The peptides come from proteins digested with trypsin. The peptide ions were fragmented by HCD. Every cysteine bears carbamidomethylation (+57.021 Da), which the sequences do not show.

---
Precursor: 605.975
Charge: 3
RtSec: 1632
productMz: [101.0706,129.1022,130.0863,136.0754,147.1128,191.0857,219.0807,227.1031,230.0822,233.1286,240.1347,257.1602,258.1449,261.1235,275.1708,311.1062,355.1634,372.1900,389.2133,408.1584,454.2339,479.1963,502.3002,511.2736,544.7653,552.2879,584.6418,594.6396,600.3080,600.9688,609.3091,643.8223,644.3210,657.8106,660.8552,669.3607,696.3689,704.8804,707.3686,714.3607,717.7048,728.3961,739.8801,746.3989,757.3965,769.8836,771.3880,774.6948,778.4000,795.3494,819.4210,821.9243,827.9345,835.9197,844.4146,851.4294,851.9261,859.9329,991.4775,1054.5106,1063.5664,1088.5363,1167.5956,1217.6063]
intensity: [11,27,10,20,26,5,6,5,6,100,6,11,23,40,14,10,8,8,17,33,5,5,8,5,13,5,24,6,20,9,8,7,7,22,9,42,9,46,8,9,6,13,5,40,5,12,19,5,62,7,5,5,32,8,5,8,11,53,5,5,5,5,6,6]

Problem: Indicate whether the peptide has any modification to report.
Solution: Yes (oxidation on M3).

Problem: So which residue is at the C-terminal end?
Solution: Lysine, i.e. K.

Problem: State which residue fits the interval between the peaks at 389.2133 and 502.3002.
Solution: The interval measures 113.0869 and matches leucine or isoleucine (L/I), residue mass 113.0841.

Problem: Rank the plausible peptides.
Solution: {"PYM(ox)APERINPELNQK": 0.99}

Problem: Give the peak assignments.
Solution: 101.0706 -> Imm-Q, 129.1022 -> y1-H2O, 130.0863 -> y1-NH3, 136.0754 -> Imm-Y, 147.1128 -> y1, 191.0857 -> internal M(ox)A-CO, 219.0807 -> internal M(ox)A, 227.1031 -> internal PE, 233.1286 -> a2, 257.1602 -> y2-H2O, 258.1449 -> y2-NH3, 261.1235 -> b2, 275.1708 -> y2, 311.1062 -> internal YM(ox), 372.1900 -> y3-NH3, 389.2133 -> y3, 408.1584 -> b3, 479.1963 -> b4, 502.3002 -> y4, 544.7653 -> b9++, 584.6418 -> parent-CH4SO+++, 600.3080 -> parent-NH3+++, 657.8106 -> b11++, 660.8552 -> y11-NH3++, 669.3607 -> y11++, 696.3689 -> y12-NH3++, 704.8804 -> y12++, 714.3607 -> b12++, 728.3961 -> y6, 746.3989 -> y13-CH4SO++, 769.8836 -> y13-NH3++, 778.4000 -> y13++, 827.9345 -> y14-CH4SO++, 851.4294 -> y14-NH3++, 851.9261 -> y14-NH3++ 13C, 859.9329 -> y14++, 1088.5363 -> b9

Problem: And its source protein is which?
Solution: Dual specificity mitogen-activated protein kinase kinase 6 (MAP2K6, P52564), residues 218 to 232 (other genes whose proteins hold it: 1).